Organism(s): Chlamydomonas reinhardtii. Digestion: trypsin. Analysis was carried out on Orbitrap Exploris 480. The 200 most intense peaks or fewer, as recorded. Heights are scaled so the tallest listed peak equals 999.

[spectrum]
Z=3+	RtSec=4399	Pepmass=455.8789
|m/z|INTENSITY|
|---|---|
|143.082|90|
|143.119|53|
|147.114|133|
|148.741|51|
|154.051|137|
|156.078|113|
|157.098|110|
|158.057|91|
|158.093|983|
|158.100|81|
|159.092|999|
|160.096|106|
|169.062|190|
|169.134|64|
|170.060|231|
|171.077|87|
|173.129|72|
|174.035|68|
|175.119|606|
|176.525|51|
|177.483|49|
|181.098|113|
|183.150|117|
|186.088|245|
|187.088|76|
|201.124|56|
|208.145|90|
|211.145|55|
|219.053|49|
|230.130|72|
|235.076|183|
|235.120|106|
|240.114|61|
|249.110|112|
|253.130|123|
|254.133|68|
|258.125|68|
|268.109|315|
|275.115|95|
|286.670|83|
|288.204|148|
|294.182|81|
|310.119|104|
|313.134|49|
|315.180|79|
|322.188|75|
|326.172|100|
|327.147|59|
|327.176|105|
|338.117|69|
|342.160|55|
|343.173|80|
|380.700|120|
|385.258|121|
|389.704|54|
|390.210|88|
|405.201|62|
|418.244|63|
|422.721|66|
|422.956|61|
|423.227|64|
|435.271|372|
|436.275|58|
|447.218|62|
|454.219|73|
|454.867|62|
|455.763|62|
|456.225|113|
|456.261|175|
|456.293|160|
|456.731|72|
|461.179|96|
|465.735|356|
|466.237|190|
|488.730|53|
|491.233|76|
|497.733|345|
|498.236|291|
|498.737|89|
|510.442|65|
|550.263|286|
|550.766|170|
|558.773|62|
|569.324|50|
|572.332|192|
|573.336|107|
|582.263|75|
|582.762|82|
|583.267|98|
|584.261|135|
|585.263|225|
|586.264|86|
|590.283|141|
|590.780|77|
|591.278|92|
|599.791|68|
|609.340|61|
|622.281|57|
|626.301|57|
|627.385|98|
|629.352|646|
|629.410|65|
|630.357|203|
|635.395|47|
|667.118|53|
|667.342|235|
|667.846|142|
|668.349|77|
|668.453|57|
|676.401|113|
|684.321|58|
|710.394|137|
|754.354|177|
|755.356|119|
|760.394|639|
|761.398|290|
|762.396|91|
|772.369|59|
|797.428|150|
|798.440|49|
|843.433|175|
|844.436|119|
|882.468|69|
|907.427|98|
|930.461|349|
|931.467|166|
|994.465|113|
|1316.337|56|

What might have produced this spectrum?
NAWSM[+15.9949]MGHFLR, probability 99%

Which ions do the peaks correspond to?
W immonium at 159.092; a2 at 158.093; y5 at 629.352; y6 at 760.394; y1 at 175.119; y3 at 435.271; y8-CH4SO^2 at 465.735; y8-CH4SO at 930.461; y8^2 at 497.733; y8^2 isotope at 498.236; y6 isotope at 761.398; b2 at 186.088; y5 isotope at 630.357; y4 at 572.332; b2-NH3 at 169.062; y8-CH4SO^2 isotope at 466.237; int(SM[+15.9949]) at 235.076; y7-CH4SO at 843.433; y8-CH4SO isotope at 931.467; y2 at 288.204; y6^2 at 380.700; y7-CH4SO isotope at 844.436; y8 at 994.465; y4 isotope at 573.336; W immonium isotope at 160.096; y9-NH3^2 2nd isotope at 583.267; y7 at 907.427; y6 2nd isotope at 762.396; y8^2 2nd isotope at 498.737; y4^2 at 286.670; y9-NH3^2 isotope at 582.762; y5^2 at 315.180; y9-NH3^2 at 582.263; y7^2 at 454.219; int(AW-CO) at 230.130; int(AW) at 258.125; y3-NH3 at 418.244; y3 isotope at 436.275; y8-H2O^2 at 488.730

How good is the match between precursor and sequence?
Computed m/z 455.8779, giving +2.2 ppm error.